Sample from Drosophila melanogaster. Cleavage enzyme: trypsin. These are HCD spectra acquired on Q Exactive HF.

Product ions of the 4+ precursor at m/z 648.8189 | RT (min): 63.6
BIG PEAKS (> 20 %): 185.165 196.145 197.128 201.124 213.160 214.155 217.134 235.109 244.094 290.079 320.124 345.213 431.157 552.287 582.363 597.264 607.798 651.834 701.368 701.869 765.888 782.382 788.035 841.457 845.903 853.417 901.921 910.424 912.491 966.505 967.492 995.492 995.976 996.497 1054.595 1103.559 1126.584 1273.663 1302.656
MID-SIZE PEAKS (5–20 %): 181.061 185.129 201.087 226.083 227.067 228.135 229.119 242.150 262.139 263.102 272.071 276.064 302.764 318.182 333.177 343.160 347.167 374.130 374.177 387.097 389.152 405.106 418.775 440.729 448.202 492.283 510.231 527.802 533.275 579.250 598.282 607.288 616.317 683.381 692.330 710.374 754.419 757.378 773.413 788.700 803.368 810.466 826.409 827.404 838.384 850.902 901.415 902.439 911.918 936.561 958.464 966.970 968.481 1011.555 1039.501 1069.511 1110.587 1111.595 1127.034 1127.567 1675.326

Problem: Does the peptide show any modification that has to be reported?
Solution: Yes, it carries carbamidomethylation on C9 and carbamidomethylation on K17.

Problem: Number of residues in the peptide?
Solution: Number of residues: 22.

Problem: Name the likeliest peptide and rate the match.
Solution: LVQDFGLEC[Carbamidomethyl]EVAQHLAK[Carbamidomethyl]SYGDR
Est. probability: 90%

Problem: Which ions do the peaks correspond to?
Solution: 347.167 = y3, 510.231 = y4, 597.264 = y5, 782.382 = y6, 853.417 = y7, 966.505 = y8, 1103.559 = y9, 552.287 = y9^2+, 616.317 = y10^2+, 1302.656 = y11, 651.834 = y11^2+, 701.368 = y12^2+, 765.888 = y13^2+, 845.903 = y14^2+, 910.424 = y15^2+, 607.288 = y15^3+, 966.970 = y16^2+, 213.160 = b2, 773.413 = b7, 579.250 = y5-H2O, 607.798 = y10-NH3^2+, 757.378 = y13-NH3^2+, 901.415 = y15-H2O^2+, 901.921 = y15-NH3^2+, 958.464 = y16-NH3^2+, 185.165 = a2, 318.182 = int(FGL), 320.124 = int(DFG), 343.160 = int(VQD), 389.152 = int(C[Carbamidomethyl]EV), 701.869 = y12^2+ 13C

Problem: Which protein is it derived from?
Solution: Glycerol-3-phosphate dehydrogenase (Gpo1, Q7K569), residues 478 to 499.

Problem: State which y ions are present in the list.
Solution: y3, y4, y5, y6, y7, y8, y9, y10, y11, y12, y13, y14, y15 and y16.